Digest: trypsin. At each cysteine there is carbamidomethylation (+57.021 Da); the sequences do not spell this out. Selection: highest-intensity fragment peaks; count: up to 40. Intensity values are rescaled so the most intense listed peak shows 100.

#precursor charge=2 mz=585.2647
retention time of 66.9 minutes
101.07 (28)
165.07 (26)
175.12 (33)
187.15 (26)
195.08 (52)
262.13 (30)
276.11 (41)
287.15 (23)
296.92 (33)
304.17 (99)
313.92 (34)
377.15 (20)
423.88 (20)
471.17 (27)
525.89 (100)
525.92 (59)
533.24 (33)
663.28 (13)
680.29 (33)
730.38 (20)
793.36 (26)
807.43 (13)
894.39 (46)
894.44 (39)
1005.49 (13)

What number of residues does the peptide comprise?
It has 9 residues.

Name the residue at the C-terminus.
Arginine, R.

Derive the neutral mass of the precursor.
1168.515 Da = 2 × (m/z − 1.00728).

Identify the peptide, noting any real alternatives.
M(+15.99)QTLFNDER (99%)

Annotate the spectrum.
175.12: y1+ | 276.11: b2+ | 304.17: y2+ | 377.15: b3+ | 533.24: y4+ | 663.28: y5-NH3+ | 894.44: y7+

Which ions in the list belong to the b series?
b2 and b3.

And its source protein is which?
Type II restriction endonuclease subunit R (EGW01_07495, A0A2A6SGT0, Helicobacter pylori), residues 1 to 9.

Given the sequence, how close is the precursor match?
Theoretical m/z 585.2664; mass error -2.9 ppm.